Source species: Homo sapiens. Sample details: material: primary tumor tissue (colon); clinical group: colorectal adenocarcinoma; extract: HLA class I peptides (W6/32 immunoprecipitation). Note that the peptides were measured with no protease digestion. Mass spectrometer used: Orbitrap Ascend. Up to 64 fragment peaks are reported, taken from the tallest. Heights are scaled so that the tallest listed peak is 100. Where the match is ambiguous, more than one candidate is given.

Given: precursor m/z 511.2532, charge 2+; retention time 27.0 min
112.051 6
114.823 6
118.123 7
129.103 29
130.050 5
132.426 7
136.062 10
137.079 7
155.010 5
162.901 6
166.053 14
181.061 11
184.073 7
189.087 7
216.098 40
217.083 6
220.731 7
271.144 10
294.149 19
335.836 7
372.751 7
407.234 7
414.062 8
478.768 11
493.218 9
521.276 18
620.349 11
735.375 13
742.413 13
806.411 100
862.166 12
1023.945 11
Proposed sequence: SQADVNLKM(+15.99) (99%)
Mods: oxidation on M9
Theoretical neutral mass: 1020.4910 Da
Mass error: +0.8 ppm
Cleavages seen: 7 of 8
From protein: Protein rogdi homolog (ROGDI, Q9GZN7)
Residues: 83-91
Protein's organism: Homo sapiens
Precursor neutral mass: 1020.492 Da
Peak assignments: 166.053 y(1) +M(+15.99), 294.149 y(2) +K, 407.234 y(3) +L, 521.276 y(4) +N, 620.349 y(5) +V, 735.375 y(6) +D, 806.411 y(7) +A, 216.098 b(2) +SQ, 742.413 y(7)-CH4SO